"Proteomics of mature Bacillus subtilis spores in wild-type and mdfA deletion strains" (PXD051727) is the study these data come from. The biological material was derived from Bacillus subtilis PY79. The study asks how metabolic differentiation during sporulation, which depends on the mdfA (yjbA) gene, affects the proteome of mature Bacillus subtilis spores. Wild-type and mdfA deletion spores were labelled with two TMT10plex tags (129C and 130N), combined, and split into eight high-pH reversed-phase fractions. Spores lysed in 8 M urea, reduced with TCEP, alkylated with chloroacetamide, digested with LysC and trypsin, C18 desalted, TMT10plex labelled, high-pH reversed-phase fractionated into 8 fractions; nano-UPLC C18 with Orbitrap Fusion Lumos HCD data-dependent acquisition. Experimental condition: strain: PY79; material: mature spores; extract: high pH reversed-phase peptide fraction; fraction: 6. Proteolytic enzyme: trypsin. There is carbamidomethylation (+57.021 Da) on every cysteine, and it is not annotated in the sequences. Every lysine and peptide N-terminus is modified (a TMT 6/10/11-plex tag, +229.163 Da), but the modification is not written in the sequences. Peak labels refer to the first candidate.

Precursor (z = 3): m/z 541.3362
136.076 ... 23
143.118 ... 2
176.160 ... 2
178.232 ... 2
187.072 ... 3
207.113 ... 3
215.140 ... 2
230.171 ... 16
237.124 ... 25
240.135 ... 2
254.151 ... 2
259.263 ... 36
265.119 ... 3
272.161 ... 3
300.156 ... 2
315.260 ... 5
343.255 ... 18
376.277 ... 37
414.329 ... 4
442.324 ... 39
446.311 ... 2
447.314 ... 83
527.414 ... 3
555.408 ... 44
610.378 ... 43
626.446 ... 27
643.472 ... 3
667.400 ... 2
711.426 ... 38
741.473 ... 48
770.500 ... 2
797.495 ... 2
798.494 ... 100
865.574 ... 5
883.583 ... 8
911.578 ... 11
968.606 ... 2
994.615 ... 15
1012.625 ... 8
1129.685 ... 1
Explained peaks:
376.277 → y1 +K
447.314 → y2 +A
610.378 → y3 +Y
711.426 → y4 +T
343.255 → b1 +L
442.324 → b2 +V
555.408 → b3 +L
626.446 → b4 +A
741.473 → b5 +D
798.494 → b6 +G
911.578 → b7 +I
1012.625 → b8 +T
994.615 → b8-H2O
315.260 → a1
414.329 → a2
527.414 → a3
770.500 → a6
883.583 → a7
187.072 → AD internal
215.140 → IT internal
237.124 → TY-CO internal
254.151 → GIT-H2O internal
265.119 → TY internal
272.161 → GIT internal
300.156 → LAD internal
136.076 → Y immonium
230.171 → intact tag
First choice: LVLADGITYAK
ID confidence: high, 99%
Alternatives: none
Modified residues: only the fixed ones | Formula: C70[13C]8H130N14[15N]2O20 | Monoisotopic mass: 1620.9856 Da | Precursor mass error: +0.7 ppm | Intensity explained: 91% | Bonds covered: 10 of 10 | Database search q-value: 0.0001 | Source protein: Probable cytosol aminopeptidase (pepA, O32106) | Species: Bacillus subtilis | Precursor neutral mass: 1620.987 Da | Order not fixed by the main ion series: none